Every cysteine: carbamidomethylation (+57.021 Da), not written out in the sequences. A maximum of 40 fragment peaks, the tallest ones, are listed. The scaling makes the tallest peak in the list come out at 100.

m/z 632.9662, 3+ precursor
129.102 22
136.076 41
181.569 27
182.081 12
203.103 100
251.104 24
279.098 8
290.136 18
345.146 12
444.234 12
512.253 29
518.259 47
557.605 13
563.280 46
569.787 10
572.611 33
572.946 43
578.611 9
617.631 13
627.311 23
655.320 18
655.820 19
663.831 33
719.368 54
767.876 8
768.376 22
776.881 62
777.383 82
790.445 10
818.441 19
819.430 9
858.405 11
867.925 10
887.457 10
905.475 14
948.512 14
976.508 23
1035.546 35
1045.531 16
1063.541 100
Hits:
  TTRNPRPGEENGKDYY (probable)
PTMs: none | Theoretical neutral mass: 1895.8762 Da | Precursor error: +0.3 ppm | Share of listed intensity explained: 39% | Taxon: Homo sapiens | Precursor neutral mass: 1895.877 Da | Cleavage: one end was not made by the enzyme
Fragment ions: 182.081 = y1; 345.146 = y2; 203.103 = b2; 569.787 = b10(2+); 655.320 = b12(2+); 719.368 = b13(2+); 776.881 = b14(2+); 858.405 = b15(2+); 767.876 = b14-H2O(2+); 136.076 = imm Y; 655.820 = b12(2+) 13C; 777.383 = b14(2+) 13C

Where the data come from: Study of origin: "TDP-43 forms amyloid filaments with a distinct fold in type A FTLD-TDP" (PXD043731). This sample is of Homo sapiens origin. Sarkosyl-insoluble, pronase-treated TDP-43 filaments dissolved in HFIP, reduced, alkylated, chymotrypsin-digested, STAGE-tip fractionated; nanoLC C18 (HSS T3) on Orbitrap Eclipse, DDA HCD MS2. The proteins had been digested by chymotrypsin. Instrument used: Orbitrap Eclipse. Fragmentation used: HCD.